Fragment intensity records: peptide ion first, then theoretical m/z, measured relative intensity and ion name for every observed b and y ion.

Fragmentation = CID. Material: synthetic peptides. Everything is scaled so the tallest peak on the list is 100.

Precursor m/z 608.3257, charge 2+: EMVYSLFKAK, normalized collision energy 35
218.150 9 y2
261.090 28 b2
346.245 10 y3
347.218 6 y6++
360.159 14 b3
428.750 15 y7++
478.284 36 y8++
493.313 31 y4
499.754 2 b8++
523.222 63 b4
543.804 26 y9++
606.397 1 y5
693.429 49 y6
723.338 6 b6
856.493 100 y7
870.407 8 b7
955.561 56 y8
998.502 4 b8
1069.539 23 b9
1086.602 22 y9

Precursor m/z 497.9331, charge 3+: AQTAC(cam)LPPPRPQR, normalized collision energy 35
152.092 1 y2++
175.119 6 y1
200.103 12 b2
301.151 5 b3
303.178 2 y2
327.196 2 y5++
372.188 8 b4
375.722 5 y6++
400.230 7 y3
424.248 23 y7++
480.791 56 y8++
532.218 4 b5
546.785 1 b10++
556.331 3 y4
560.806 17 y9++
595.311 6 b11++
596.324 36 y10++
645.302 8 b6
646.848 100 y11++
653.384 4 y5
659.340 6 b12++
742.355 1 b7
750.437 4 y6
839.408 2 b8
847.490 3 y7
936.461 1 b9
1120.604 1 y9

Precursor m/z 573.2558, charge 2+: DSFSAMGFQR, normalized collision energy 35
175.119 4 y1
203.066 3 b2
303.178 13 y2
350.135 6 b3
355.176 1 y6++
398.692 1 y7++
437.167 20 b4
450.246 19 y3
472.226 58 y8++
507.267 100 y4
508.204 50 b5
515.742 2 y9++
638.308 87 y5
639.244 79 b6
696.266 11 b7
709.345 38 y6
796.377 59 y7
843.334 10 b8
943.445 8 y8
971.393 11 b9
1030.477 1 y9

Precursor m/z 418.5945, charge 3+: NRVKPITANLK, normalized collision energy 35
136.079 2 b2++
147.113 7 y1
223.142 2 y4++
249.661 3 b4++
260.197 6 y2
271.151 11 b2
298.187 23 b5++
330.208 10 y6++
354.729 42 b6++
370.220 100 b3
374.240 30 y3
378.734 56 y7++
405.253 13 b7++
440.772 18 b8++
442.782 2 y8++
445.277 16 y4
492.316 5 y9++
497.793 46 b9++
498.315 80 b4
546.325 83 y5
554.335 91 b10++
570.367 63 y10++
595.367 2 b5
659.409 12 y6
708.452 5 b6
756.461 12 y7
809.499 1 b7
880.536 1 b8
994.579 1 b9

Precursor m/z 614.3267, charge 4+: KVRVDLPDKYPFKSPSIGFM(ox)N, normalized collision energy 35
200.127 1 b5+++
228.171 1 b2
242.174 1 b4++
270.173 1 b7+++
280.096 7 y2
299.687 4 b5++
308.515 1 b8+++
351.213 1 b9+++
356.229 3 b6++
384.272 1 b3
404.756 2 b7++
405.568 1 b10+++
427.165 2 y3
462.269 5 b8++
483.340 1 b4
484.186 6 y4
486.942 2 b12+++
511.259 1 y13+++
526.317 10 b9++
529.640 12 b13+++
558.651 8 b14+++
581.952 53 y15+++
591.002 5 b15+++
597.270 12 y5
598.367 100 b5
607.848 7 b10++
620.012 1 b16+++
656.375 3 b11++
657.707 34 b17+++
657.989 34 y17+++
676.714 13 b18+++
684.302 1 y6
702.337 6 y12++
711.451 6 b6
725.737 77 b19+++
729.909 6 b12++
743.045 2 y19+++
766.384 2 y13++
781.355 5 y7
793.956 7 b13++
808.504 1 b7
823.898 1 y14++
837.472 2 b14++
868.387 4 y8
872.424 6 y15++
923.531 3 b8
928.966 4 y16++
929.515 4 b16++
986.057 1 b17++
986.480 1 y17++
996.482 2 y9
1014.568 2 b18++
1051.626 1 b9
1088.102 2 b19++
1114.064 1 y19++
1143.550 1 y10
1161.619 1 b20++
1163.599 1 y20++
1214.689 1 b10
1240.603 1 y11
1403.666 1 y12

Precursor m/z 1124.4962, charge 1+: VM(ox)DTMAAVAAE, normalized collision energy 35
362.138 1 b3
389.203 1 y4
460.240 1 y5
463.186 1 b4
531.277 2 y6
594.226 2 b5
662.318 2 y7
665.263 7 b6
736.300 32 b7
763.365 2 y8
835.369 82 b8
878.392 30 y9
906.406 75 b9
977.443 100 b10
1025.428 1 y10